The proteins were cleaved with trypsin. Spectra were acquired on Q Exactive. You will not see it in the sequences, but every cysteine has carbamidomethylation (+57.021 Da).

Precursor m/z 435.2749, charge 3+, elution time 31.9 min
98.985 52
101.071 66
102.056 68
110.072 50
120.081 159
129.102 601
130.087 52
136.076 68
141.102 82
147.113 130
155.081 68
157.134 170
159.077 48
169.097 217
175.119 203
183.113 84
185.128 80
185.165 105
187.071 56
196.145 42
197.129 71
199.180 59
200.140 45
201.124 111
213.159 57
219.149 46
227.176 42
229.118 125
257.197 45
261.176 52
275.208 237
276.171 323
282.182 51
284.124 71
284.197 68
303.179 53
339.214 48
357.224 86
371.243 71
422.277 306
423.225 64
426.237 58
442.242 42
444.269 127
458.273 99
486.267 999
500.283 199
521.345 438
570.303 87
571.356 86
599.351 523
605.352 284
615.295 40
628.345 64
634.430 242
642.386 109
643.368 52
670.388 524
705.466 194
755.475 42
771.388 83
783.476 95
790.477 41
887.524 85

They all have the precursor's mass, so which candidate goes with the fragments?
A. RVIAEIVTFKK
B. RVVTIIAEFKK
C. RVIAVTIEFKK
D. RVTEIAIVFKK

Option D, RVTEIAIVFKK.

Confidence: secure, 99%
Fragment annotation: {"Imm-E": 102.056, "b2-NH3^2+": 120.081, "y1-H2O": 129.102, "y1-NH3": 130.087, "y1": 147.113, "internal-IA-CO": 157.134, "internal-VT-H2O": 183.113, "internal-IA": 185.128, "internal-IV-CO": 185.165, "internal-VT": 201.124, "internal-IV": 213.159, "y2-H2O": 257.197, "y4^2+": 261.176, "y2": 275.208, "internal-FK": 276.171, "internal-AIV": 284.197, "b3-H2O": 339.214, "b3": 357.224, "y3": 422.277, "a4": 458.273, "b4": 486.267, "y4": 521.345, "a5": 571.356, "b5": 599.351, "y5": 634.430, "b6": 670.388, "y6": 705.466, "a7": 755.475, "b7": 783.476}